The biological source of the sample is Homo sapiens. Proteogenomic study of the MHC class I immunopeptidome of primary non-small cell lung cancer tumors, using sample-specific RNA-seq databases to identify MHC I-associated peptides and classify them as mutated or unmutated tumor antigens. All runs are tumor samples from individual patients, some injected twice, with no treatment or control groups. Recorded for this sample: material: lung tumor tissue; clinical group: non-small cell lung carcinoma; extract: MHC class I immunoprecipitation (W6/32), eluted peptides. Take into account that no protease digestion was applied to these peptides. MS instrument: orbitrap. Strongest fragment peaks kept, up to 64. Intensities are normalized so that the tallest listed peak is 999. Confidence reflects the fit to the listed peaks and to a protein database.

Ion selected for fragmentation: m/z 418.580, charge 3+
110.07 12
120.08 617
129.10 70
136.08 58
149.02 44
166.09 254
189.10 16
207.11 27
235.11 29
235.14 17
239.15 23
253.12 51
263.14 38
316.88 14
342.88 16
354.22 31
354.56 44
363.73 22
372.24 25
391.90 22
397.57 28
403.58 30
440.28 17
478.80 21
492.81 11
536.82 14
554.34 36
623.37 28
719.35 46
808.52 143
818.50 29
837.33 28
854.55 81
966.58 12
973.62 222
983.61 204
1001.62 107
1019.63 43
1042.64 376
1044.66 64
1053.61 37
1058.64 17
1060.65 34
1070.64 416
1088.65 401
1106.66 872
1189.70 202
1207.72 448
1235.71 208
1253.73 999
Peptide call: VRWRKKFSF - 0.99
Mods: none
Elemental formula: C61H92N18O11
Share of listed intensity explained: 52%
Bond coverage: 4 of 8
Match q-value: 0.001
Protein's organism: Homo sapiens
Residues whose order the peaks leave open: V1-K5
Annotation:
166.09 y1 +F
253.12 y2 +S
363.73 b5++
854.55 b6 +K
1001.62 b7 +F
1088.65 b8 +S
235.11 y2-H2O
239.15 b2-NH3
983.61 b7-H2O
1070.64 b8-H2O
973.62 a7
1253.73 precursor
120.08 imm F